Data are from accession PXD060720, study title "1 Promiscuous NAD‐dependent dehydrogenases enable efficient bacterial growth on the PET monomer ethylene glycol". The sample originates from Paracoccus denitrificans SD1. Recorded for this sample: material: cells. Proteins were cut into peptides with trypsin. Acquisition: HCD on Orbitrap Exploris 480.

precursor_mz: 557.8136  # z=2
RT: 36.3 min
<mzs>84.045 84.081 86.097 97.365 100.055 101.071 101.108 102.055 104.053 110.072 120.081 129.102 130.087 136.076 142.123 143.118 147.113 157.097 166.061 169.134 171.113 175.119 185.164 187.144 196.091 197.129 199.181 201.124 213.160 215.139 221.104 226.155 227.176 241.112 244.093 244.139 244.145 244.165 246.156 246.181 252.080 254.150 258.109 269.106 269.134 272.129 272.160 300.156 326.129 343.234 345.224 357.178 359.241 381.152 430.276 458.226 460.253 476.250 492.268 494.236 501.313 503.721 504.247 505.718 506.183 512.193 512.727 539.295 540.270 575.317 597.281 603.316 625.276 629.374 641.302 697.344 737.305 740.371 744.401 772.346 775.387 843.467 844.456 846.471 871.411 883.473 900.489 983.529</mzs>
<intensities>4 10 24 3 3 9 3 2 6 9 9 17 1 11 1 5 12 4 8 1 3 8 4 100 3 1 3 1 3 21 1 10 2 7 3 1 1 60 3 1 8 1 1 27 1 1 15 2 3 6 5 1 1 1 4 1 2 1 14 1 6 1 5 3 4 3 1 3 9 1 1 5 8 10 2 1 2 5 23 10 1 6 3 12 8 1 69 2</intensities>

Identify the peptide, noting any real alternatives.
TIGVDQAALAR
Assignment confidence: very high, 99%
Also possible: none

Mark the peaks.
187.144 is a2, 900.489 is y9, 244.165 is a3, 86.097 is immonium L/I, 744.401 is y7, 215.139 is b2, 129.102 is int GV-CO, 272.160 is b3, 629.374 is y6, 101.071 is immonium Q, 175.119 is y1, 501.313 is y5, 843.467 is y8, 143.118 is int IG-CO, 430.276 is y4, 84.045 is immonium Q-NH3, 157.097 is int GV, 244.093 is int DQ, 171.113 is int IG, 246.156 is y2, 359.241 is y3, 883.473 is y9-NH3, 597.281 is b6-NH3, 197.129 is b2-H2O, 254.150 is b3-H2O
Looks chimeric with: MHGGEIFVPK [z=2] - 147.113 is y1, 269.106 is b2, 326.129 is b3, 343.234 is y3, 512.193 is b5, 625.276 is b6, 772.346 is b7, 846.471 is y8, 871.411 is b8, 983.529 is y9